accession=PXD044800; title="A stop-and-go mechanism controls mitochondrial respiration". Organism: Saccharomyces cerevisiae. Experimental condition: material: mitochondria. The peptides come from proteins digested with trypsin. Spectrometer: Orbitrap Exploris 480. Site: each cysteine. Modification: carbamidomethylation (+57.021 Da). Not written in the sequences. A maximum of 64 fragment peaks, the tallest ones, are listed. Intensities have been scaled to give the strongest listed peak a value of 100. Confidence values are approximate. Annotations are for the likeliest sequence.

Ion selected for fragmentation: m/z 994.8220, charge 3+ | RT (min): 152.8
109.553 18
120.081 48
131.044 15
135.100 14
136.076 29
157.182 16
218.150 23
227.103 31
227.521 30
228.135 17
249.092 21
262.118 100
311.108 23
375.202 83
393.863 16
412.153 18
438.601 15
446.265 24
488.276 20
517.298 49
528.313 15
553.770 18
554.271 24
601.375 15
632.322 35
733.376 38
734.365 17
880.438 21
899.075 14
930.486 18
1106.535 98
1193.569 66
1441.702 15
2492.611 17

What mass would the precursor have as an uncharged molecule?
Take the m/z, subtract 1.00728, multiply what remains by 3, and you get 2981.444 Da.

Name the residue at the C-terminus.
That is lysine (K).

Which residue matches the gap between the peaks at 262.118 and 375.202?
The difference is 113.084, which corresponds to leucine or isoleucine (L/I), residue mass 113.084.

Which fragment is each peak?
immonium F 120.081
immonium Y 136.076
y2 218.150
internal PE 227.103
internal NI 228.135
internal M[+15.9949]T 249.092
b2 262.118
internal YM[+15.9949] 311.108
b3 375.202
internal TYM[+15.9949] 412.153
y4 446.265
y5 517.298
y10++ 553.770
y10++ isotope 554.271
b5 601.375
y6 632.322
y7 733.376
y8 880.438
b8 930.486
y10 1106.535
y11 1193.569
y13 1441.702

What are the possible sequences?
{"FNILLDDVSITYM[+15.9949]TFSPEFTN[+0.9840]AVEAK": 0.90}